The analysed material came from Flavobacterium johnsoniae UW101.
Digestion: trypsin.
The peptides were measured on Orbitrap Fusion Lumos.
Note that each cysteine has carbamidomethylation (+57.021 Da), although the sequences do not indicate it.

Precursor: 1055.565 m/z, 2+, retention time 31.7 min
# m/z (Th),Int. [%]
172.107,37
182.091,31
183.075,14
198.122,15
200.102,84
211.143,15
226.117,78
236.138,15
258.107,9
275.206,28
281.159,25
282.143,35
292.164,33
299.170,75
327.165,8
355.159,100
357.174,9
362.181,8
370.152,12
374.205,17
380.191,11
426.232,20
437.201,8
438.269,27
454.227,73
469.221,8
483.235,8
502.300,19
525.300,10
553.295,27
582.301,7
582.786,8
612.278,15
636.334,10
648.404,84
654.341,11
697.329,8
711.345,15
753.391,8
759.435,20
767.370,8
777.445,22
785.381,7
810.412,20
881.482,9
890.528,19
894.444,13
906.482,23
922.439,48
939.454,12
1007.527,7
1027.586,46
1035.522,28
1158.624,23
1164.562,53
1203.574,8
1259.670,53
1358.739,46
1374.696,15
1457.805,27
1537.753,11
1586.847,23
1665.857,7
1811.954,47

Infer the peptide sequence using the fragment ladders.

A precursor at m/z 1055.565 with charge 2+ means a neutral mass of 2109.115 Da.

The y ions, taken from the C-terminus, build up from water plus a proton (19.018):
y2 275.206: +256.188 = a gap consistent with K + K
y3 438.269: +163.063 = Y
y5 648.404: +210.135 = possibly L/I + P (order not shown)
y6 777.445: +129.041 = E
y7 890.528: +113.083 = L/I
y8 1027.586: +137.058 = H
y9 1158.624: +131.038 = M
y10 1259.670: +101.046 = T
y11 1358.739: +99.069 = V
y12 1457.805: +99.066 = V
y13 1586.847: +129.042 = E
y15 1811.954: +225.107 = possibly P + Q (order not shown)
Delta (MH+ - last y): 298.17 = a gap of unknown composition

We read the b series from the N-terminus, starting from a proton (1.007):
b2 200.102: +199.095 = possibly A + Q (order not shown)
b3 299.170: +99.068 = V

From these steps alone: (199.095 Da)V(225.107 Da)EVVTMHLE(210.135 Da)Y(256.188 Da). L is written for L/I.

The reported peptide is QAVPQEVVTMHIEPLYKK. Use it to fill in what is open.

QA weighs 199.096, for the gap of 199.095.
PQ weighs 225.111, for the gap of 225.107.
PL weighs 210.137, for the gap of 210.135.
KK weighs 256.190, for the gap of 256.188.
Calculated mass 2109.129 Da; observed 2109.115 Da.

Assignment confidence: firm
Interpreted peaks: 275.206 (y2 +KK), 438.269 (y3 +Y), 648.404 (y5 +PL), 777.445 (y6 +E), 890.528 (y7 +I), 1027.586 (y8 +H), 1158.624 (y9 +M), 1259.670 (y10 +T), 1358.739 (y11 +V), 1457.805 (y12 +V), 1586.847 (y13 +E), 1811.954 (y15 +PQ), 906.482 (y15^2+), 200.102 (b2 +QA), 299.170 (b3 +V), 759.435 (y6-H2O), 182.091 (b2-H2O), 183.075 (b2-NH3), 281.159 (b3-H2O), 282.143 (b3-NH3), 1203.574 (b11-NH3), 172.107 (a2), 198.122 (int(PQ-CO)), 211.143 (int(PL)), 226.117 (int(PQ)), 258.107 (int(QE)), 292.164 (int(YK)), 355.159 (int(PQE)), 357.174 (int(QEV)), 362.181 (int(HIE-H2O)), 370.152 (int(TMH)), 374.205 (int(PLY)), 380.191 (int(HIE)), 454.227 (int(VPQE)), 469.221 (int(VTMH)), 483.235 (int(TMHI)), 502.300 (int(PLYK)), 553.295 (int(PQEVV)), 654.341 (int(PQEVVT))